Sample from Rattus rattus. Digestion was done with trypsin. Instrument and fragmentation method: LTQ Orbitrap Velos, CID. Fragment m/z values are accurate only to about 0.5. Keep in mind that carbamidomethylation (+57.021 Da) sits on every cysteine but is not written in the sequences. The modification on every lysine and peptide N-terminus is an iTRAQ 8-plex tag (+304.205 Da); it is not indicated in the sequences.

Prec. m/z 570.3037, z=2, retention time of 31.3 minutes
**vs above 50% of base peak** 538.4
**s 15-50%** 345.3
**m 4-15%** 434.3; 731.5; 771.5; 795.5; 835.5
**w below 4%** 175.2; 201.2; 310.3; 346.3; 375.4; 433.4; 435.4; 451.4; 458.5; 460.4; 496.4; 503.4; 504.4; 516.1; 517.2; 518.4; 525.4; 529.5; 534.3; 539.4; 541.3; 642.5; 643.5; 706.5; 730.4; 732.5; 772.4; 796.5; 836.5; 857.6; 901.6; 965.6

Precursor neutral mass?
Using (m/z − 1.00728) × 2, the mass is 1138.593 Da.

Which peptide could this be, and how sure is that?
EM(ox)VDGLR - 95%

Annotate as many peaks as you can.
y3 at 345.3 | b1 at 434.3 | b4 at 795.5 | b6 at 965.6 | b5-NH3 at 835.5 | b1 M+1 at 435.4 | b4 M+1 at 796.5 | b5-NH3 M+1 at 836.5

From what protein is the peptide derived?
MSL complex subunit 3 (Msl3, A0A8I6A9H7, Rattus norvegicus), residues 261 to 267.